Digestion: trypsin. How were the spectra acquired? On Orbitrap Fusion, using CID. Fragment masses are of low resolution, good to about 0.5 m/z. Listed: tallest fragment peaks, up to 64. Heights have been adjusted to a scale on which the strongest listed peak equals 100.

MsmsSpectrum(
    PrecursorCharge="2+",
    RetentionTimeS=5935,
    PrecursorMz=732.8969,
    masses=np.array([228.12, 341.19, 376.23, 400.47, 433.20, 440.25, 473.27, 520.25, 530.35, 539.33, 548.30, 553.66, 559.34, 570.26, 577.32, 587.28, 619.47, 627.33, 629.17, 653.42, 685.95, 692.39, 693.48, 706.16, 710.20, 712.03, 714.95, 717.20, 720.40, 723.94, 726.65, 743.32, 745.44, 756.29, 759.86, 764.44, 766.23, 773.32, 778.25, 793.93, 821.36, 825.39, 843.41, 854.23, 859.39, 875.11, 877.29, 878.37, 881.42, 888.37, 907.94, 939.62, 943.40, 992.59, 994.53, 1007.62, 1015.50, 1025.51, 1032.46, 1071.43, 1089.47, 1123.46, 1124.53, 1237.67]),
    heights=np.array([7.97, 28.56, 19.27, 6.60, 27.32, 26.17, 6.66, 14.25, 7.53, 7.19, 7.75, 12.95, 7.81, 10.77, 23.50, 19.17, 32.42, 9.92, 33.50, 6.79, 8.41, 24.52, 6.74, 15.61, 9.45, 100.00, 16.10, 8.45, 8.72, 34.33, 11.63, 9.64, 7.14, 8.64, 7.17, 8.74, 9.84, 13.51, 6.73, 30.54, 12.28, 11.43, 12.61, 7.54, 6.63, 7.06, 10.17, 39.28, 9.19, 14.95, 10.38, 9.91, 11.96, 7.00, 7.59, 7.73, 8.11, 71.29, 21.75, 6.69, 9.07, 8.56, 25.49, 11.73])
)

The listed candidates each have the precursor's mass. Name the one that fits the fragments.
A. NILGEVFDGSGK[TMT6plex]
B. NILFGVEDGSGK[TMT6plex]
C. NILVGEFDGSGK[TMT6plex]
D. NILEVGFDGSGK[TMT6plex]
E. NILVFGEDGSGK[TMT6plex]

E fits best. Count the b and y ions that match: 14 for A, 15 for B, 16 for C, 14 for D and 19 for E.

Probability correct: 99%
Ion assignments: 228.12 -> b2, 341.19 -> b3, 376.23 -> y1, 433.20 -> y2, 440.25 -> b4, 520.25 -> y3, 570.26 -> b5-NH3, 577.32 -> y4, 587.28 -> b5, 619.47 -> y10(2+), 627.33 -> b6-NH3, 692.39 -> y5, 693.48 -> y5 M+1, 723.94 -> parent-H2O(2+), 745.44 -> a7, 756.29 -> b7-NH3, 773.32 -> b7, 821.36 -> y6, 878.37 -> y7, 888.37 -> b8, 1015.50 -> b10-NH3, 1025.51 -> y8, 1032.46 -> b10, 1071.43 -> b11-H2O, 1089.47 -> b11, 1124.53 -> y9, 1237.67 -> y10